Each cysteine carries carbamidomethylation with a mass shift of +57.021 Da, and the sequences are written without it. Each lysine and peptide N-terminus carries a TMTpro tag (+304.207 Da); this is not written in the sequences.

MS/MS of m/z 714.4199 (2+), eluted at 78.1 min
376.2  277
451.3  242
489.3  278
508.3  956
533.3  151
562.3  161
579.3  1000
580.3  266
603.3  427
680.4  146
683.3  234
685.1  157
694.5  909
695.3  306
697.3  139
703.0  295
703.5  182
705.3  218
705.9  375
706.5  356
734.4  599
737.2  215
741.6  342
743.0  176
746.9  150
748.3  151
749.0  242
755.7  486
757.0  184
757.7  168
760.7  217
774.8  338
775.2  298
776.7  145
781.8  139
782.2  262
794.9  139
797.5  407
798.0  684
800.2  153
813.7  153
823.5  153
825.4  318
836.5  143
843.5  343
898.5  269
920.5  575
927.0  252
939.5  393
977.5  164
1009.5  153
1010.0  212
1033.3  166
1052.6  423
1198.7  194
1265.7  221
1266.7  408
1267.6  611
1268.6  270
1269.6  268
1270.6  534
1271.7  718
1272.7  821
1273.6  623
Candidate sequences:
1) ALNMWGK	99%
Modified residues: only the fixed ones
Calculated monoisotopic mass: 1426.8252 Da
Precursor mass error: +0.0 ppm
Explained intensity: 29%
Bonds covered: 6 of 6
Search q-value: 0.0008
Protein match: Peptidase metallopeptidase domain-containing protein (EGK_05766, A0A8J8XUI8)
Location: 135-141
Residues whose order the peaks leave open: none
Ion assignments: y2 (508.3), y3 (694.5), b4 (734.4), b5 (920.5), b3 (603.3), y6 (1052.6), y5 (939.5), y4 (825.4), y3 isotope (695.3), b2 (489.3), b1 (376.2), y1 (451.3), prec-H2O 2+ (705.3), b6 (977.5)

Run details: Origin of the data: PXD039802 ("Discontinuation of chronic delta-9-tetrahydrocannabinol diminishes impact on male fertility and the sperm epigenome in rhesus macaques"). The biological material was derived from Macaca mulatta. The sample: run type: fraction series; material: seminal fluid; mixed conditions: pre-THC, moderate THC, heavy THC and post-discontinuation samples plus pooled reference. The enzyme used for digestion was trypsin. Spectra from Orbitrap Fusion. Low-resolution MS/MS; allow 0.5 m/z on fragment masses.